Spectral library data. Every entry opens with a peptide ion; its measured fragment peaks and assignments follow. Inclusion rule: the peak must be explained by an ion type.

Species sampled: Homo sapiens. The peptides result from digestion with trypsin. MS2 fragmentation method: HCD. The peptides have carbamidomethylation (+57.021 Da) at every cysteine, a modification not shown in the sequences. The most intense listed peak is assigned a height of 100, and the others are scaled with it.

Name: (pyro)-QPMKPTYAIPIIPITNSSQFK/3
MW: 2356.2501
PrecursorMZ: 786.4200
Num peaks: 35
120.081 4 Imm-F
129.102 3 y1-H2O
130.086 1 y1-NH3
136.076 10 Imm-Y
147.113 3 y1
157.133 4 AI-CO internal
183.149 28 IP-CO internal
185.128 2 AI internal
211.144 40 IP internal
260.142 3 MK internal
294.181 2 y2
324.227 13 IPI internal
450.718 4 b8++
502.263 3 y9-H2O++
511.270 34 y9++
555.784 4 b10++
567.809 3 y10++
596.305 3 y5
672.883 3 y12++
710.342 10 y6
811.391 26 y7
829.396 4 b7
872.428 3 a8
900.432 20 b8
924.476 3 y8
985.524 3 a9
995.501 5 b9-H2O
1003.514 3 y9-H2O
1013.514 37 b9
1021.531 100 y9
1134.618 8 y10
1223.650 22 b11
1336.727 4 b12
1337.735 5 b12 isotope
1344.770 3 y12
Estimated probability: 90%

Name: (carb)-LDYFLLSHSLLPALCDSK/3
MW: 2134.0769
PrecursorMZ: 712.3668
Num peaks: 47
110.071 3 Imm-H
120.081 6 Imm-F
129.102 29 a1
136.076 26 Imm-Y
141.102 6 PA-CO internal
147.113 4 y1
157.097 21 b1
169.097 9 PA internal
201.123 3 LS internal
225.098 4 SH internal
234.144 21 y2
272.124 13 b2
282.180 4 LPA internal
349.170 3 y3
395.691 58 y7++
407.194 7 a3
425.210 3 LSHS internal
426.165 2 DYF internal
435.186 14 b3
442.211 3 PALC internal
452.232 5 y8++
507.755 4 b8-H2O++
509.201 12 y4
557.238 14 PALCD internal
582.254 11 b4
620.821 3 y11++
622.285 13 y5
664.339 3 y12++
693.321 12 y6
695.342 12 b5
720.876 3 y13++
772.362 4 y7-H2O
777.420 5 y14++
790.375 100 y7
808.420 4 b6
842.434 5 y15-NH3++
850.956 5 y15++
903.458 13 y8
932.481 4 y16++
989.998 6 y17++
1032.517 4 b8
1101.539 9 b9-H2O
1103.566 5 y10
1119.545 21 b9
1214.620 17 b10-H2O
1232.629 15 b10
1345.716 8 b11
Estimated probability: 99%

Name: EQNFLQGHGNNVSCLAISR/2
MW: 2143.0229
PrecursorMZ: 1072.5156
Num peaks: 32
110.071 7 Imm-H
120.081 7 Imm-F
175.119 20 y1
240.098 20 b2-H2O
241.082 11 b2-NH3
243.108 39 QN internal
258.108 25 b2
262.150 23 y2
354.140 53 b3-H2O
355.125 7 b3-NH3
372.151 31 b3
375.236 15 y3
446.271 15 y4
491.224 9 a4
501.208 31 b4-H2O
519.220 25 b4
559.357 9 y5
587.282 8 y11-NH3++
632.302 7 b5
664.331 10 y12++
692.836 7 y13++
719.383 12 y6
799.368 7 b7-H2O
806.419 32 y7
905.478 11 y8
1063.515 16 parent-H2O++
1133.571 15 y10
1190.594 81 y11
1327.655 41 y12
1384.673 100 y13
1512.730 48 y14
1625.816 16 y15
Estimated probability: 99%